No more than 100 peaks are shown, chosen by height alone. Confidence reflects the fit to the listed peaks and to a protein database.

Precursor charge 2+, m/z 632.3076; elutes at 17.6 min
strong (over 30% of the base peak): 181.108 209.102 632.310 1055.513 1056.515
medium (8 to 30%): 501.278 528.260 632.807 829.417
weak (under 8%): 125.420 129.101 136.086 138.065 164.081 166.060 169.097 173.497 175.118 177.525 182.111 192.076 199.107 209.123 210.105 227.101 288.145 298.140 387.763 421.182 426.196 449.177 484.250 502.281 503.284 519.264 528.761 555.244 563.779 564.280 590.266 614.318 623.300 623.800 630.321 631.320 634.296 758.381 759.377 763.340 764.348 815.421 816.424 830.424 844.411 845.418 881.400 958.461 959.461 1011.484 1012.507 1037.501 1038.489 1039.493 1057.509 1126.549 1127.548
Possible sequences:
1. HAPEAQEPTQR (99%)
Mass error: +0.2 ppm
Share of listed intensity explained: 93%
Cleavages seen: 8 of 10
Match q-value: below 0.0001
Protein match: PHD finger protein 11-like (Phf11b, B4XVQ1)
Protein's organism: Mus musculus
Observed mass: 1262.601 Da
Annotated peaks: 1055.513 is y9, 209.102 is b2, 1056.515 is y9 iso1, 181.108 is a2, 632.310 is parent²⁺, 632.807 is parent²⁺ iso1, 501.278 is y4, 528.260 is y9²⁺, 829.417 is y7, 1126.549 is y10, 528.761 is y9²⁺ iso1, 210.105 is b2 iso1, 1127.548 is y10 iso1, 758.381 is y6, 958.461 is y8, 830.424 is y7 iso1, 563.779 is y10²⁺, 630.321 is y5, 1038.489 is y9-NH3, 227.101 is internal PE, 502.281 is y4 iso1, 623.800 is parent-NH3²⁺, 564.280 is y10²⁺ iso1, 175.118 is y1, 182.111 is a2 iso1, 959.461 is y8 iso1, 623.300 is parent-H2O²⁺, 555.244 is internal PEAQE, 298.140 is internal APE, 763.340 is b7, 631.320 is y5 iso1, 199.107 is internal PT, 1039.493 is y9-NH3 iso1, 426.196 is internal PEAQ, 484.250 is y4-NH3, 764.348 is b7 iso1, 1037.501 is y9-H2O, 634.296 is b6, 503.284 is y4 iso2, 169.097 is internal AP, 1057.509 is y9 iso2, 288.145 is b3-H2O

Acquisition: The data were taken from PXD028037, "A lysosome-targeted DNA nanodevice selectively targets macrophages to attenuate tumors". Origin (species): Mus musculus. Proteolysis was carried out with trypsin. Note that the data were acquired on Orbitrap Fusion Lumos with HCD fragmentation.